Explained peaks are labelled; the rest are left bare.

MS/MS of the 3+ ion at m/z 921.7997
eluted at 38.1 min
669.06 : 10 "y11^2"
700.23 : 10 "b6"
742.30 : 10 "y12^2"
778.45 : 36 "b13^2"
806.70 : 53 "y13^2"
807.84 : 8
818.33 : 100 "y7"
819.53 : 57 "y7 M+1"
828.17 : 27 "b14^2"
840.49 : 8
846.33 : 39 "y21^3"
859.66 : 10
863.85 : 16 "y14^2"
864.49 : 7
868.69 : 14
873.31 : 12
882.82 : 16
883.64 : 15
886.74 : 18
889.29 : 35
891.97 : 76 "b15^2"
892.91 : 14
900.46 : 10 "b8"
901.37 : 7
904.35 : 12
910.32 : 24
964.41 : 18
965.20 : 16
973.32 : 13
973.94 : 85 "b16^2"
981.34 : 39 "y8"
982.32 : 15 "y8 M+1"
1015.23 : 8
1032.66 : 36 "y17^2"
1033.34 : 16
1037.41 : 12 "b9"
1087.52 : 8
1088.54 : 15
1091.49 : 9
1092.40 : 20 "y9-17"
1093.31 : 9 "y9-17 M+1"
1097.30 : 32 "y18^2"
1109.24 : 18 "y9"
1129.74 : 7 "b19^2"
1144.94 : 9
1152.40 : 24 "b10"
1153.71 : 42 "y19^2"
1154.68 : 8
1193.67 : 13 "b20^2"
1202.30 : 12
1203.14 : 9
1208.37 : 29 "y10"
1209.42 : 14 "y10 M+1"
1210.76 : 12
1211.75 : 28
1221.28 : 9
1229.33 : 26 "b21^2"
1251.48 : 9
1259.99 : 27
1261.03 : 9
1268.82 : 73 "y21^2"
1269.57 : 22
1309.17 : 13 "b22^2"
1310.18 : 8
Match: VKDDIESLHDKFKVQYPQSQAC(cam)K
Assignment confidence: almost certain
Other contenders: nothing close
PTMs: carbamidomethylation on C22; Molecular formula: C121H191N33O39S; Theoretical neutral mass: 2762.3698 Da; Error: +2.7 ppm; Explained intensity: 67%; Bonds covered: 17 of 22; Protein match: Cytoplasmic dynein 1 heavy chain 1 (DYNC1H1, Q14204)

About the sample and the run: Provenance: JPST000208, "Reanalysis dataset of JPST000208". Taxon: Homo sapiens. Conditions of this sample: material: cultured cells; health: colorectal cancer; mixed cell lines: SW480 (non-metastatic) and SW620 (metastatic). Digestion protease: trypsin. Acquisition was done on LTQ Orbitrap Velos. Fragment m/z values are accurate only to about 0.5.